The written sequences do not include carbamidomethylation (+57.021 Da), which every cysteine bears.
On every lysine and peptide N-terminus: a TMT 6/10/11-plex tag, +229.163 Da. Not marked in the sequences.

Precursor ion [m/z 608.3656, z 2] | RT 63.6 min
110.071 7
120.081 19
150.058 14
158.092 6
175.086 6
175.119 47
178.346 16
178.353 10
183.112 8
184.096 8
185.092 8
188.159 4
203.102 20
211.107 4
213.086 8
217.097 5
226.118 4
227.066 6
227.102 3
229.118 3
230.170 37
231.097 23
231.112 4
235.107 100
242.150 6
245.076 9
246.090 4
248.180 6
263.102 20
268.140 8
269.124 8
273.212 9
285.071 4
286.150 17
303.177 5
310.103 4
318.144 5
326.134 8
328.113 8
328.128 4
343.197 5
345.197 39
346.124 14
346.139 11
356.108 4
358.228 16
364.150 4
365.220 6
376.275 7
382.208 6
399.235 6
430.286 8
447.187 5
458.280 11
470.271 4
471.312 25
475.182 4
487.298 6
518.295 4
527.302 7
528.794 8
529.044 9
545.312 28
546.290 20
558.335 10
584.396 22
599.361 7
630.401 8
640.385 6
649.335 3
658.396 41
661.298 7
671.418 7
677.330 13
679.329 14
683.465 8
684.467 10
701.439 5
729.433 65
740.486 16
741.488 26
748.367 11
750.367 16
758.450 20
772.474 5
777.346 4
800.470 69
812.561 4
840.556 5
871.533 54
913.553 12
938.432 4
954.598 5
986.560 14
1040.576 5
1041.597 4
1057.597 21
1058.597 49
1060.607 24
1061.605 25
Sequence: DISLAALQR
Estimated confidence: firm, 99%
Not ruled out: none
Elemental formula: C50[13C]4H95N14[15N]O16
Mass error: -1.6 ppm
Explained intensity: 39%
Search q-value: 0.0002
Protein: mRNA-decapping enzyme 1B (DCP1B, Q8IZD4)
Taxon: Homo sapiens
Ions assigned: y1 175.119 | y2 303.177 | y4 487.298 | y5 558.335 | y6 671.418 | y7 758.450 | y8 871.533 | b1 345.197 | b2 458.280 | b3 545.312 | b4 658.396 | b5 729.433 | b6 800.470 | b7 913.553 | y1-17 158.092 | y2-17 286.150 | y3-17 399.235 | y4-17 470.271 | b3-18 527.302 | b4-18 640.385 | a2 430.286 | a4 630.401 | a5 701.439 | a6 772.474 | prec-18^2 599.361 | internal SLAA 343.197 | whole tag 230.170

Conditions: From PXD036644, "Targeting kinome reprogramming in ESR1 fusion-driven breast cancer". Organisms in this study: Homo sapiens and Mus musculus. Sample details: material: patient-derived xenograft tumor; clinical group: ER-positive breast cancer; fraction: 04. Proteolytic enzyme: trypsin. Fragmentation was carried out by HCD, with LTQ Orbitrap as the instrument.